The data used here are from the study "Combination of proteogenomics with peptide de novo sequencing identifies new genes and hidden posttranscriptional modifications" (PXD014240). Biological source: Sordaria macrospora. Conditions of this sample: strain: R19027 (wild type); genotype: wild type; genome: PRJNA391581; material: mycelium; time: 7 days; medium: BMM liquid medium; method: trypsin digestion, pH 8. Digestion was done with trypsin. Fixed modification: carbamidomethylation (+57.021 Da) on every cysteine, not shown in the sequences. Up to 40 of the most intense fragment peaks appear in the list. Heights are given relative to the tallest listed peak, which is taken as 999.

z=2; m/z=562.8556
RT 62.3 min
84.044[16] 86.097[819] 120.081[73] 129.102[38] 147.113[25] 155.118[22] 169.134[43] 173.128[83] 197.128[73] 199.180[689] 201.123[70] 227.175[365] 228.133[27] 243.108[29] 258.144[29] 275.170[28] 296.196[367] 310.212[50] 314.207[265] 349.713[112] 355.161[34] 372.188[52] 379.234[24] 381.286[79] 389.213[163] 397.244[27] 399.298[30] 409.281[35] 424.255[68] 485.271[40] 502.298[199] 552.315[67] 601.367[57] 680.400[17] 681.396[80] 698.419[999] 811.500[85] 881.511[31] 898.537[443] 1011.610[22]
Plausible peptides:
* LLSLPVLNQK [0.99]
PTMs: none
Elemental formula: C52H93N13O14
Theoretical neutral mass: 1123.6965 Da
Precursor mass error: +0.1 ppm
Matched intensity: 95%
Species: Sordaria macrospora
Order not fixed by the main ion series: none
Fragment annotation:
ion	m/z
y6	698.419
immonium L/I	86.097
a2	199.180
y8	898.537
b3-H2O	296.196
b2	227.175
b3	314.207
y4	502.298
y3	389.213
y6++	349.713
y7	811.500
internal-LS-CO	173.128
y6-NH3	681.396
internal-PV	197.128
internal-LS	201.123
internal-PVLN	424.255
internal-PVLNQ	552.315
y5	601.367
y3-NH3	372.188
internal-LPV	310.212
internal-PV-CO	169.134
y4-NH3	485.271
y1-H2O	129.102
b4-H2O	409.281
y8-NH3	881.511
y2-NH3	258.144
internal-NQ	243.108
y2	275.170
internal-SLPV	397.244
internal-LN	228.133
y1	147.113
y9	1011.610
immonium Q-NH3	84.044